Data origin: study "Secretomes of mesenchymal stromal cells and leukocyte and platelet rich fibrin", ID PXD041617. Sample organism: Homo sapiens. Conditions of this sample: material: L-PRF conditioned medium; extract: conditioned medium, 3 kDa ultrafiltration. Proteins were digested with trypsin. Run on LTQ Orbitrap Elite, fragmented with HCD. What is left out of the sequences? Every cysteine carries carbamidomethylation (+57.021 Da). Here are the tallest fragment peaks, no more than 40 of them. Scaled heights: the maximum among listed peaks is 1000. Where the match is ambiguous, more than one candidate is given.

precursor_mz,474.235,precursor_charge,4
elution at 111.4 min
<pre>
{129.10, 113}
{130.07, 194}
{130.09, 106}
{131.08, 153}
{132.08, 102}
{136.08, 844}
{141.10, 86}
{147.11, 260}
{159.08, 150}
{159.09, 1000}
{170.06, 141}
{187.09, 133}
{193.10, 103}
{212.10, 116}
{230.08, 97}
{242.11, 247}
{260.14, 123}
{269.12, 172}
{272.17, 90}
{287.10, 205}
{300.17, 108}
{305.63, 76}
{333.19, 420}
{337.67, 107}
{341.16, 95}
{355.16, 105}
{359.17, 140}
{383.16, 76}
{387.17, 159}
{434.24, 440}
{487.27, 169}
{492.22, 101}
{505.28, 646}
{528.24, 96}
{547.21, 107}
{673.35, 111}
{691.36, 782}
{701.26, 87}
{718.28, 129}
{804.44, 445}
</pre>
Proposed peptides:
#1 ASTPNGYDNGIIWATWK: confident
Modified residues: none | Chemical formula: C87H124N22O26 | Theoretical neutral mass: 1892.9057 Da | Cleavages seen: 8 of 16 | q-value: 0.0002 | Protein match: Fibrinogen gamma chain (FGG, P02679) | Protein's organism: Homo sapiens | Stretches of unproven order: A1-S2, T3-G6, Y7-I11
Ion assignments: 129.10 y1-H2O; 130.09 y1-NH3; 131.08 a2; 136.08 Y immonium; 147.11 y1; 159.08 b2; 159.09 W immonium; 212.10 internal-PN; 230.08 internal-DN; 242.11 b3-H2O; 269.12 internal-PNG; 272.17 internal-IW-CO; 287.10 internal-DNG; 300.17 internal-IW; 333.19 y2; 337.67 y5-NH3++; 341.16 internal-WAT-H2O; 359.17 internal-WAT; 434.24 y3; 487.27 y4-H2O; 505.28 y4; 528.24 b6; 547.21 internal-PNGYD; 673.35 y5-H2O; 691.36 y5; 804.44 y6